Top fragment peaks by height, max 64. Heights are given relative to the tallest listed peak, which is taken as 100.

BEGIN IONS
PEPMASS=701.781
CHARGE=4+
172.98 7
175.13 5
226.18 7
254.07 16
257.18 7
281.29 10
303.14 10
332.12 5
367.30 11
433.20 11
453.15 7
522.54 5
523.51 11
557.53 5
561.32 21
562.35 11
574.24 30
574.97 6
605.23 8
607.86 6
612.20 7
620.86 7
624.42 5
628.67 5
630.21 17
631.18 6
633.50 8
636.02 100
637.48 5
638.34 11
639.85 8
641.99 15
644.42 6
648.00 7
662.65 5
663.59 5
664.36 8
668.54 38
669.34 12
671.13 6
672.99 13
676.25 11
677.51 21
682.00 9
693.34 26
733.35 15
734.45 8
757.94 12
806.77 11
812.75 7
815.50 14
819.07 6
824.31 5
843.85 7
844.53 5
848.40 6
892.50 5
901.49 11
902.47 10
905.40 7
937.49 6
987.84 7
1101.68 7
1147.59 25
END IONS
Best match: S[Phospho]ALEDKERDEDDEDGDGDGDGATGKK
How sure: 0.99
Lower-ranked matches: none close
Mods: phosphorylation on S1; Monoisotopic mass: 2803.0941 Da; Bond coverage: 8 of 25; Taxon: Homo sapiens; Order not fixed by the main ion series: S1-E13, D14-D16, G21-A22, G24-K26
Annotated peaks:
254.07: b3-H3PO4
257.18: y2-H2O
281.29: y6(2+)
332.12: y3
367.30: y8(2+)
433.20: y4
561.32: y6
636.02: b11-H3PO4(2+)
676.25: y7
677.51: parent-H3PO4(4+)
693.34: b12-H3PO4(2+)
733.35: y8
734.45: y8 M+1
757.94: b13-H3PO4(2+)
806.77: b13(2+)
815.50: b14-H3PO4(2+)
843.85: b15-H3PO4(2+)
848.40: y9
901.49: b16-H3PO4(2+)
905.40: y10

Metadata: organism=Homo sapiens. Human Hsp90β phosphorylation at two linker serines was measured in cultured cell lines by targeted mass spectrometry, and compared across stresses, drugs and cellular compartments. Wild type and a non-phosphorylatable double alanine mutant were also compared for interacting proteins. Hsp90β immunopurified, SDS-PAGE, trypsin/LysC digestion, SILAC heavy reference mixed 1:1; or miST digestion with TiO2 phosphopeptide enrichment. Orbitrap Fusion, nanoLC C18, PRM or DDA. Mass spectrometer used: Orbitrap Fusion. Low-resolution MS/MS; allow 0.5 m/z on fragment masses.